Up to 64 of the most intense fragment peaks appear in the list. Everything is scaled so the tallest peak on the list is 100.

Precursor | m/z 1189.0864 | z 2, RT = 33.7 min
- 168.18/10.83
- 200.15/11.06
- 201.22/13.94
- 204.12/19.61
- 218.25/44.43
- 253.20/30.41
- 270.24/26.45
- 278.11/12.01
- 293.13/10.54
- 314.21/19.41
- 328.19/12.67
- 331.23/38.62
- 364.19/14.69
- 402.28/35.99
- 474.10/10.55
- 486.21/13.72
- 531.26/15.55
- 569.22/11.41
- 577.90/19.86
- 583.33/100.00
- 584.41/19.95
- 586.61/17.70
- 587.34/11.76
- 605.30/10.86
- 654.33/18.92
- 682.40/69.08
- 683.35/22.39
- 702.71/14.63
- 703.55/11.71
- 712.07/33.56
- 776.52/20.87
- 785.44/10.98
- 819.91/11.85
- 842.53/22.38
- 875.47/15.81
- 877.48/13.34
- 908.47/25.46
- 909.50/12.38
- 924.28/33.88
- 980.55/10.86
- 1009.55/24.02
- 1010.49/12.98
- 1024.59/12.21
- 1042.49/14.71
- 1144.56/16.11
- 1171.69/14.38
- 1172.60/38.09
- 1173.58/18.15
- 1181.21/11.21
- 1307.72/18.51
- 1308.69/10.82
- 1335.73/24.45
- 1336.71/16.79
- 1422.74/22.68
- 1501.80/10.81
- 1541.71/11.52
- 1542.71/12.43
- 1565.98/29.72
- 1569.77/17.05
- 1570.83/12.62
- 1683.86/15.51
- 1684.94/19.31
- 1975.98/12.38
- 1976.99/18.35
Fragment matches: y2-H2O 200.15; y2-NH3 201.22; y2 218.25; b2-NH3 253.20; b2 270.24; y3-NH3 314.21; y3 331.23; y4 402.28; y5 531.26; b5 583.33; b5 M+1 584.41; a6 654.33; b6 682.40; b6 M+1 683.35; b12++ 712.07; b13++ 785.44; b14++ 842.53; b8 908.47; b8 M+1 909.50; b15++ 924.28; b9 1009.55; b9 M+1 1010.49; y9 1042.49; b10 1172.60; b10 M+1 1173.58; a11 1307.72; b11 1335.73; b11 M+1 1336.71; b12 1422.74; b13 1569.77; b13 M+1 1570.83; b14 1683.86; b14 M+1 1684.94; b16 1975.98; b16 M+1 1976.99
Sequence: LRPTDVPETYYSFNYEALAK (confidence 99%)
PTMs: none | Chemical formula: C110H161N25O34 | Monoisotopic mass: 2376.1638 Da | Share of listed intensity explained: 69% | Bond coverage: 14 of 19 | From protein: Ectonucleotide pyrophosphatase/phosphodiesterase family member 1 (Enpp1, P06802) | Protein positions: 439-458 | Measured neutral mass: 2376.158 Da

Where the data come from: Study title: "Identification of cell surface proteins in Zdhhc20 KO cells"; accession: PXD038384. This one is from Mus musculus. Digestion was done with trypsin. The measurements used Orbitrap Fusion Lumos as the mass spectrometer and HCD for fragmentation. Low-resolution MS/MS; allow 0.5 m/z on fragment masses.